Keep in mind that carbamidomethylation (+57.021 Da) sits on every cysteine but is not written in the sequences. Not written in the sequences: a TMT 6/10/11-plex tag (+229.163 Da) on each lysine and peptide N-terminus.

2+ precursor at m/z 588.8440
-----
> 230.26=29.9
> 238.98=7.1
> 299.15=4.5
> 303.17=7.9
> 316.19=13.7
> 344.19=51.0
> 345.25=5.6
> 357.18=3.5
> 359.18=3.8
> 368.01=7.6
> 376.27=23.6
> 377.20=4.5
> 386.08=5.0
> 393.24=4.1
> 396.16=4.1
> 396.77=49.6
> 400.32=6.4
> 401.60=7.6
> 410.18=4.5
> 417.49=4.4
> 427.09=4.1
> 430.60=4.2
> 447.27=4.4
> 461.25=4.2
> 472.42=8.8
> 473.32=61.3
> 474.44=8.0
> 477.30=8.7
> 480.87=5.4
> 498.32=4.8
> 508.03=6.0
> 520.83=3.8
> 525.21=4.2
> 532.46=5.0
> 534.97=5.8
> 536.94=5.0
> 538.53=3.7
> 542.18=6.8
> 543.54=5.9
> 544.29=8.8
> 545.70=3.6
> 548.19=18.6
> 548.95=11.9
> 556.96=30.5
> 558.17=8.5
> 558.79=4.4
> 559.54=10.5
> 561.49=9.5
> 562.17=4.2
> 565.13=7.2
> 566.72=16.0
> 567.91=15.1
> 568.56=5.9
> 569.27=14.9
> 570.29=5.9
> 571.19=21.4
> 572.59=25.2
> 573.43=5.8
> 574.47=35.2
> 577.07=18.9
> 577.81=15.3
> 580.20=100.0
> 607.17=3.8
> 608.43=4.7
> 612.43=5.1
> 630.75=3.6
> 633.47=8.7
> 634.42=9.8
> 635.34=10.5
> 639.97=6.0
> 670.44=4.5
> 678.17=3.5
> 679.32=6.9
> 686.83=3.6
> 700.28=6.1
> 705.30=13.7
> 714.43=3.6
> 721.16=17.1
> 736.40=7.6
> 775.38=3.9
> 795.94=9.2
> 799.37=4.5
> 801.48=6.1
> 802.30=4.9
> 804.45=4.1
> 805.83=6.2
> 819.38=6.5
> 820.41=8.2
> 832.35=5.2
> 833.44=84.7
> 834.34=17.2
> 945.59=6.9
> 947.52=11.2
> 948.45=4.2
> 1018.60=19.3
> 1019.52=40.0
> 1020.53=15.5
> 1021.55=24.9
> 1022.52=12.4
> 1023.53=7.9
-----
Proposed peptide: NPGAMTK (0.98)
Mods: only the fixed ones
Chemical formula: C45[13C]8H91N11[15N]2O14S
Calculated mass: 1175.6738 Da
Intensity explained: 30%
Backbone bonds with an ion: 6 of 6
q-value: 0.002
Protein: [F-actin]-monooxygenase MICAL1 (Mical1, Q8VDP3)
Species: Mus musculus
Observed mass: 1175.673 Da
Labelled peaks: prec-18(2+) (580.20), y6 (833.44), b1 (344.19), y1 (376.27), y6+i (834.34), b4 (569.27), a1 (316.19), y2 (477.30), y5 (736.40), y4 (679.32), b5 (700.28), b6 (801.48), b4+i (570.29), b3 (498.32), y3 (608.43), y1+i (377.20), y1-17 (359.18)

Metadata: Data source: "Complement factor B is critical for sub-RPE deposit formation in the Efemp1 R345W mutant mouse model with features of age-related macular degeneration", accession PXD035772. This sample is of Mus musculus origin. Proteolytic enzyme: trypsin. MS/MS on Orbitrap Fusion Lumos, fragmentation by CID. Expect fragment mass errors of up to 0.5 m/z.